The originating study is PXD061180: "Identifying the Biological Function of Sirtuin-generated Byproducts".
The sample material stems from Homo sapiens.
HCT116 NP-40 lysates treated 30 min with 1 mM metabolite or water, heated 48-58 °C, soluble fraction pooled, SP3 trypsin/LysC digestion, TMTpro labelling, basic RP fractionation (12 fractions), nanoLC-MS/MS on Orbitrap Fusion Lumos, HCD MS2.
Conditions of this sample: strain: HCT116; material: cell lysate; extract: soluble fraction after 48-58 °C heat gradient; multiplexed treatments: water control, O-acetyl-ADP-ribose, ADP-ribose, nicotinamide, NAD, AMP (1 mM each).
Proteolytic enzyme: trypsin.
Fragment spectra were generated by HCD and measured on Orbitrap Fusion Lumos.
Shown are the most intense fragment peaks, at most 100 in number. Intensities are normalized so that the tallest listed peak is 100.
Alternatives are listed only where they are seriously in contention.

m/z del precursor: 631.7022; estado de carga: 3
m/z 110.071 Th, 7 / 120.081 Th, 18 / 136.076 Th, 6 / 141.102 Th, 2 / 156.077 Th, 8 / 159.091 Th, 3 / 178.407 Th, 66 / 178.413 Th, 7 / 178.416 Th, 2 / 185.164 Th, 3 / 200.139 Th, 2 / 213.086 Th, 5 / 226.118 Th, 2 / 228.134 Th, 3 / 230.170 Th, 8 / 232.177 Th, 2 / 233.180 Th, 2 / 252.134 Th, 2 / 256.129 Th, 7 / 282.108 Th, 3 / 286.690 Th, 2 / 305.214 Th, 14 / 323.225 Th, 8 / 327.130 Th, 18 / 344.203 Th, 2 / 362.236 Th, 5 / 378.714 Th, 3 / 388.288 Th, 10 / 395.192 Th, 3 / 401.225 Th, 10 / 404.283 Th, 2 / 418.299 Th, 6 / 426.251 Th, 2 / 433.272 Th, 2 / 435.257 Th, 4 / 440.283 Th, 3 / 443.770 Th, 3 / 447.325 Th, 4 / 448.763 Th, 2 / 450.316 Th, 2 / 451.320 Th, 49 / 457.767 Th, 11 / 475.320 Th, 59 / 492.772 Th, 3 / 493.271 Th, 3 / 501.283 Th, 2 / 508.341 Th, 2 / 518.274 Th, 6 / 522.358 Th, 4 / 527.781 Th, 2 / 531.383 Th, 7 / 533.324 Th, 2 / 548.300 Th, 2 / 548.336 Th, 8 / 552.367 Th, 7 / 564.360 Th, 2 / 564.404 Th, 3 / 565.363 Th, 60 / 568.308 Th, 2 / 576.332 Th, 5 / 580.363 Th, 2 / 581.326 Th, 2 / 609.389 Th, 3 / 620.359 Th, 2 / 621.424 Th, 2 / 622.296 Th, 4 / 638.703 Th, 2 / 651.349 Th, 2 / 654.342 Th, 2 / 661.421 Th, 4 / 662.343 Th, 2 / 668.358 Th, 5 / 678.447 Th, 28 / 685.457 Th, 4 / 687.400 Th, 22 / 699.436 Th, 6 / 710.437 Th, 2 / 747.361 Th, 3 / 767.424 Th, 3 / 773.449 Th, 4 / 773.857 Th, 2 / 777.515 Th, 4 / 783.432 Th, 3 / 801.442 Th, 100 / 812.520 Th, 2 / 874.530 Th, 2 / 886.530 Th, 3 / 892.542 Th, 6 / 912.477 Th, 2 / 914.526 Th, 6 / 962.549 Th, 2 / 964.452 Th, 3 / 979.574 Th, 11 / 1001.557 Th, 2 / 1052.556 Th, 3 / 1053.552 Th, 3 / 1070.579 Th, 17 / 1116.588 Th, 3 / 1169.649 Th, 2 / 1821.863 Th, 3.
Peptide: (+304.21)-GLPDNISS(+27.99)VLNK(+304.21)
Confidence in the match: 0.90
Competing matches: none close
Elemental formula: C71[13C]14H143N17[15N]4O26
Theoretical neutral mass: 1892.0864 Da
Precursor mass error: -0.9 ppm
Share of listed intensity explained: 54%
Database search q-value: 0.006
Precursor neutral mass: 1892.085 Da
Assigned peaks:
int. NI-CO: 200.139
int. PD: 213.086
int. NI: 228.134
intact tag: 305.214
int. PDN: 327.130
b1: 362.236
a2: 447.325
y1: 451.320
b2: 475.320
y2-NH3: 548.336
y2: 565.363
y3-NH3: 661.421
y3: 678.447
b4: 687.400
a5: 773.449
y4: 777.515
b5-H2O: 783.432
b5: 801.442
y5-H2O: 874.530
a6: 886.530
y5: 892.542
b6: 914.526
y6-NH3: 962.549
y6: 979.574
b7: 1001.557
b8: 1116.588